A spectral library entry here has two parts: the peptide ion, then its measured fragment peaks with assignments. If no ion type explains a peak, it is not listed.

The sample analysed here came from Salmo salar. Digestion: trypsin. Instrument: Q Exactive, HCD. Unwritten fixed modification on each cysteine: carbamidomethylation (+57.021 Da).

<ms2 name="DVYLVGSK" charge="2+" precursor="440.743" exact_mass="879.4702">
<mz_array>129.10 130.09 136.08 147.11 185.16 187.11 213.16 215.10 216.13 234.15 249.16 273.16 277.16 291.17 372.23 390.23 503.32 666.38</mz_array>
<intensity_array>17 9 28 16 5 100 3 15 3 7 11 3 10 22 2 23 9 28</intensity_array>
<ann>"y1-H2O" "y1-NH3" "immonium Y" "y1" "internal LV-CO" "a2" "internal LV" "b2" "y2-H2O" "y2" "internal YL-CO" "y3-H2O" "internal YL" "y3" "y4-H2O" "y4" "y5" "y6"</ann>
</ms2>
Match confidence: almost certain

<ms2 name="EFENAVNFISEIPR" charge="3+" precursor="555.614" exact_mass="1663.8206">
<mz_array>102.06 120.08 173.13 175.12 186.09 201.12 214.12 215.14 217.08 226.08 234.12 243.13 244.09 249.12 255.15 259.11 262.12 272.17 277.12 285.16 315.13 385.26 399.20 496.29 502.19 514.30 573.23 591.24 601.33 714.41 804.35 861.48 975.52</mz_array>
<intensity_array>8 70 18 13 4 8 3 13 6 3 9 4 4 4 21 5 4 14 6 5 5 16 4 3 5 14 18 9 100 21 4 6 7</intensity_array>
<ann>"a1" "immonium F" "internal IS-CO" "y1" "internal NA" "internal IS" "internal VN" "internal EI-CO" "internal SE" "internal EN-H2O" "internal NF-CO" "internal EI" "internal EN" "a2" "y2-NH3" "b2-H2O" "internal NF" "y2" "b2" "internal NAV" "internal ENA" "y3" "internal NAVN" "y4-H2O" "b4-H2O" "y4" "b5-H2O" "b5" "y5" "y6" "b7" "y7" "y8"</ann>
</ms2>
Match confidence: almost certain

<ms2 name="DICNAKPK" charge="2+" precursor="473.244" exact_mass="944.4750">
<mz_array>101.11 129.10 130.09 133.04 147.11 200.14 201.12 226.15 229.12 244.17 275.08 314.18 346.12 350.68 354.25 359.19 372.26 389.15 415.73 443.30 557.34 574.23 700.34 717.37</mz_array>
<intensity_array>2 36 4 19 7 6 100 8 10 24 14 3 19 4 2 10 3 3 4 4 8 2 5 25</intensity_array>
<ann>"immonium K" "y1-H2O" "y1-NH3" "immonium C(cam)" "y1" "internal AK" "a2" "y2-H2O" "b2" "y2" "internal CN" "internal NAK" "internal CNA" "y6-NH3(2+)" "y3-H2O" "y6(2+)" "y3" "b3" "y7(2+)" "y4" "y5" "b5" "y6-NH3" "y6"</ann>
</ms2>
Match confidence: almost certain

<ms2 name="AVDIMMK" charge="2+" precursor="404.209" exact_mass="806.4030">
<mz_array>104.05 129.10 130.09 143.12 147.11 171.11 201.12 215.10 217.14 229.12 235.09 245.13 260.14 263.09 278.15 286.14 328.19 360.16 409.19 522.28 637.30 736.37</mz_array>
<intensity_array>9 11 7 100 17 14 16 2 2 28 4 2 4 3 26 4 2 17 16 7 25 2</intensity_array>
<ann>"immonium M" "y1-H2O" "y1-NH3" "a2" "y1" "b2" "internal DI-CO" "internal VD" "internal IM-CO" "internal DI" "internal MM-CO" "internal IM" "y2-H2O" "internal MM" "y2" "b3" "internal VDI" "internal DIM" "y3" "y4" "y5" "y6"</ann>
</ms2>
Match confidence: highly likely